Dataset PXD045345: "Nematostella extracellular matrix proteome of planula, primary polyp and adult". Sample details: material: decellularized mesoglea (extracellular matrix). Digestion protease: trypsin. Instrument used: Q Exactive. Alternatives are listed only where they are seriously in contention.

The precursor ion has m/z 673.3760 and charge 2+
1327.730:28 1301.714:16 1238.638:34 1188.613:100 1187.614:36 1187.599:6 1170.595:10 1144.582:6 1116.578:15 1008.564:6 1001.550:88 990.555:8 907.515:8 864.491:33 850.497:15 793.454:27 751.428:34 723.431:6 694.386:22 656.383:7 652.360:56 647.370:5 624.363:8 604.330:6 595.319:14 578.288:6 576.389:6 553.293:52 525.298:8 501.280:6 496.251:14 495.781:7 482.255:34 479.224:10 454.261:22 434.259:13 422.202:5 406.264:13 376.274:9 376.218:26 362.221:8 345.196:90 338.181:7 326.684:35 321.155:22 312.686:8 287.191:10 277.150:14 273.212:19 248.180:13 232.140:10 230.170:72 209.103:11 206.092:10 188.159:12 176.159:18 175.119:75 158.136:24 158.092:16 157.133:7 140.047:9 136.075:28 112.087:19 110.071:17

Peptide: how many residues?
Residues: 10.

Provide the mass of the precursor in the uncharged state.
1344.737 Da, obtained as 2 × (m/z − 1.00728).

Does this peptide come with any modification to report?
Yes, the peptide carries a TMT 6/10/11-plex tag on the N-terminus.

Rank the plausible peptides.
{"[TMT6plex]-DHAVVVGTYR": "99%"}

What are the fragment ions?
mz,ion
175.12,y1
338.18,y2
496.25,y4
595.32,y5
694.39,y6
793.45,y7
864.49,y8
1001.55,y9
501.28,y9^2
345.20,b1
482.26,b2
553.29,b3
652.36,b4
751.43,b5
376.22,b5^2
850.50,b6
907.52,b7
454.26,b7^2
1008.56,b8
158.09,y1-NH3
321.16,y2-NH3
422.20,y3-NH3
479.22,y4-NH3
578.29,y5-NH3
990.56,b8-H2O
495.78,b8-H2O^2
525.30,a3
624.36,a4
723.43,a5
209.10,int HA
110.07,H immonium
112.09,R-NH3 immonium
136.08,Y immonium
230.17,cleaved tag

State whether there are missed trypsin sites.
No, none.

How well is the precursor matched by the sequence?
Theory gives m/z 673.3749; the error is then +1.6 ppm.